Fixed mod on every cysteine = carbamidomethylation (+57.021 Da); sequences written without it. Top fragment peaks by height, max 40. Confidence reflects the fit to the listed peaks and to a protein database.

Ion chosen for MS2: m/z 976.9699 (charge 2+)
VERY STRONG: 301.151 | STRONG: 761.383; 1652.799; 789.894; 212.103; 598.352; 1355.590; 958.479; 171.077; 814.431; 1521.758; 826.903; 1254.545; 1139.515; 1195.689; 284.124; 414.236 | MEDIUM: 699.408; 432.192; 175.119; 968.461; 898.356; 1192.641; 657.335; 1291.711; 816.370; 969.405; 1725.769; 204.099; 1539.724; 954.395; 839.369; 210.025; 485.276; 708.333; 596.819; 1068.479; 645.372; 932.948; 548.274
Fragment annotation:
204.10: y2+
301.15: y3+
432.19: y4+
969.41: y9+
1068.48: y10+
1139.52: y11+
1254.55: y12+
1355.59: y13+
1539.72: y15+
1725.77: y17+
414.24: b4+
485.28: b5+
598.35: b6+
699.41: b7+
814.43: b8+
1192.64: b12+
596.82: b12++
1291.71: b13+
1521.76: b15+
761.38: b15++
1652.80: b16+
826.90: b16++
284.12: y3-NH3+
968.46: p-NH3++
212.10: PN internal
Call: KVADALTN(deam)AVAHVDDMPNA, 99%
Formula: C82H133N23O30S; From protein: Hemoglobin subunit alpha (HBA1, P69905); Position in protein: 62-80; Observed mass: 1951.925 Da

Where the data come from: Biological source: Homo sapiens. Experimental condition: material: lung tissue; clinical group: adjacent non-malignant lung tissue; method: nanoLC-MS/MS, Q Exactive Plus, data-dependent, label-free. Fragmentation method: HCD.